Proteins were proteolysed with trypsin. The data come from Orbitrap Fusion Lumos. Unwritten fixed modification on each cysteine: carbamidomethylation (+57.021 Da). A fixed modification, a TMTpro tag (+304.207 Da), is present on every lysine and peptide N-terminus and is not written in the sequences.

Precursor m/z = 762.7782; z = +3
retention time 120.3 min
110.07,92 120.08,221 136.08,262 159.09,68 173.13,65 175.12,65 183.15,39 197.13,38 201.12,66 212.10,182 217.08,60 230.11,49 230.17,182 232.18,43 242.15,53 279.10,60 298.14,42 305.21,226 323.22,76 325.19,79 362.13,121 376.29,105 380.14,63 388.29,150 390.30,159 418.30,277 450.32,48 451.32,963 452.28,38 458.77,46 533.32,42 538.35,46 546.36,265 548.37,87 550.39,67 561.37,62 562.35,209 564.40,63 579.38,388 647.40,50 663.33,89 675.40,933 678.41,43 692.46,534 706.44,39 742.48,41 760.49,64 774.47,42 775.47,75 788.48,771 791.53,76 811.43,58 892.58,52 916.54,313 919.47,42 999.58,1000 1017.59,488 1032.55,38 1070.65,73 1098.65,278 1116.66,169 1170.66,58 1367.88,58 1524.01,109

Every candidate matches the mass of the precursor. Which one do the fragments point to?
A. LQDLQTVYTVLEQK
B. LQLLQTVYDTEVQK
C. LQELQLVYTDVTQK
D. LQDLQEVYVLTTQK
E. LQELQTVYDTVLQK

E (LQELQTVYDTVLQK). Matches among the b and y ions: 5 for A, 4 for B, 7 for C, 5 for D and 13 for E.

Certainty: secure, 99%
Peak assignments: {"imm Y": 136.08, "internal-TV-CO": 173.13, "internal-TV": 201.12, "internal-QT-H2O": 212.10, "internal-DT": 217.08, "internal-QT": 230.11, "internal-LQ": 242.15, "internal-YD": 279.10, "whole tag": 305.21, "internal-YDT-H2O": 362.13, "internal-YDT": 380.14, "a1": 390.30, "b1": 418.30, "y1": 451.32, "b2": 546.36, "y2-H2O": 561.37, "y2-NH3": 562.35, "y2": 579.38, "a3": 647.40, "b3": 675.40, "y3": 692.46, "a4": 760.49, "b4": 788.48, "y4": 791.53, "y5": 892.58, "b5": 916.54, "b6-H2O": 999.58, "b6": 1017.59, "b7-H2O": 1098.65, "b7": 1116.66, "y7": 1170.66}